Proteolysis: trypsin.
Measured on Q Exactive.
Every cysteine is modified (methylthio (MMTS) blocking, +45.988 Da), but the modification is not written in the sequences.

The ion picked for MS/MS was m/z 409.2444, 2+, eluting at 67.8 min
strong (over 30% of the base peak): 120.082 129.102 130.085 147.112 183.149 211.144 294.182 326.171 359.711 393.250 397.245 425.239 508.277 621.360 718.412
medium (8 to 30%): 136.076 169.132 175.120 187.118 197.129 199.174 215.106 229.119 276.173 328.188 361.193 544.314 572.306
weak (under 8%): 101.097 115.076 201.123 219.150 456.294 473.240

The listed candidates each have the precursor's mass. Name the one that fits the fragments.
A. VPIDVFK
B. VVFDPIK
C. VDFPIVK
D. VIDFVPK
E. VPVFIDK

A
b and y ion matches: 9 for A, 3 for B, 5 for C, 4 for D and 5 for E.

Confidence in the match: 0.99
Peak annotations: 147.112 is y1 | 294.182 is y2 | 393.250 is y3 | 508.277 is y4 | 621.360 is y5 | 718.412 is y6 | 359.711 is y6(2+) | 197.129 is b2 | 425.239 is b4 | 129.102 is y1-18 | 130.085 is y1-17 | 276.173 is y2-18 | 169.132 is a2 | 397.245 is a4 | 183.149 is int PI-28 | 201.123 is int ID-28 | 211.144 is int PI | 229.119 is int ID | 326.171 is int PID | 328.188 is int IDV | 572.306 is int PIDVF | 120.082 is imm F